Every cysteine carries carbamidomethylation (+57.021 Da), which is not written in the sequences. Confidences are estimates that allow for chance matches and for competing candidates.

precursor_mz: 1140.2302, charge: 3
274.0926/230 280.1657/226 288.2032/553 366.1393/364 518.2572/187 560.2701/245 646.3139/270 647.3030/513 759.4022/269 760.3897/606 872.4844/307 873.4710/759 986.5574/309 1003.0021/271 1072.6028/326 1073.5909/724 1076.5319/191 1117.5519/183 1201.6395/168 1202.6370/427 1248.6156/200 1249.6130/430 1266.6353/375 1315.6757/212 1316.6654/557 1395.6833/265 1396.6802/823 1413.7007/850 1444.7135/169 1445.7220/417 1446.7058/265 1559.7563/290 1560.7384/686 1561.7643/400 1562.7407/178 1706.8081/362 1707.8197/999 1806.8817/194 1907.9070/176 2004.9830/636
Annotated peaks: y2 (288.2032); y4 (518.2572); internal-PTVFD (560.2701); y5 (647.3030); y6 (760.3897); y7 (873.4710); y8 (986.5574); y17(2+) (1003.0021); y9 (1073.5909); y18(2+) (1076.5319); y10 (1202.6370); b10-18 (1248.6156); b10-17 (1249.6130); b10 (1266.6353); y11 (1316.6654); b11-18 (1395.6833); b11-17 (1396.6802); b11 (1413.7007); y12 (1445.7220); y13 (1560.7384); y14 (1707.8197); y15 (1806.8817); y16 (1907.9070); y17 (2004.9830)
First choice: QKDVDKEFYLFPTVFDENESLLLEDN[Deamidated]IR selected as M+1 [90%]
PTMs: deamidation on N26 | Calculated monoisotopic mass: 3416.6664 Da | Share of listed intensity explained: 73% | Protein match: Ceruloplasmin (CP, P00450) | Position in protein: 571-598

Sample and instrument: Species of origin: Homo sapiens. Experimental condition: material: depleted plasma; treatment: adalimumab; clinical group: axial spondyloarthritis, non-responder. Proteins were cut into peptides with trypsin. Acquired on Q Exactive HF.